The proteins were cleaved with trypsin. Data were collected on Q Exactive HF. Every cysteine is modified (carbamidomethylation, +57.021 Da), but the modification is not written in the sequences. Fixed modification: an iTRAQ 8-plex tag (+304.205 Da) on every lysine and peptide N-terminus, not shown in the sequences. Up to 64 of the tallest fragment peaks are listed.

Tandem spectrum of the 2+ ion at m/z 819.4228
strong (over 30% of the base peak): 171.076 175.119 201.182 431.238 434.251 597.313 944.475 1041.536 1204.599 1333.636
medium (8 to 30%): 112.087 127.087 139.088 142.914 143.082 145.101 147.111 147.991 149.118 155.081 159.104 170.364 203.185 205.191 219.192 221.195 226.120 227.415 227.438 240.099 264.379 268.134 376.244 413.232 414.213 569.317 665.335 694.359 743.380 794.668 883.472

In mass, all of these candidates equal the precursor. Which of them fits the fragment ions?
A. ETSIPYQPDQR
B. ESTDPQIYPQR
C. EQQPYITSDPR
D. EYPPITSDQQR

Option D. Per candidate, the matched b and y ions number 3 for A, 3 for B, 3 for C and 8 for D.

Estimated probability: 98%
Annotation:
mz,ion
434.251,b1
1041.536,y9
431.238,y3
175.119,y1
1204.599,y10
944.475,y8
597.313,b2
569.317,a2
694.359,b3
112.087,imm(R-NH3)
414.213,y3-NH3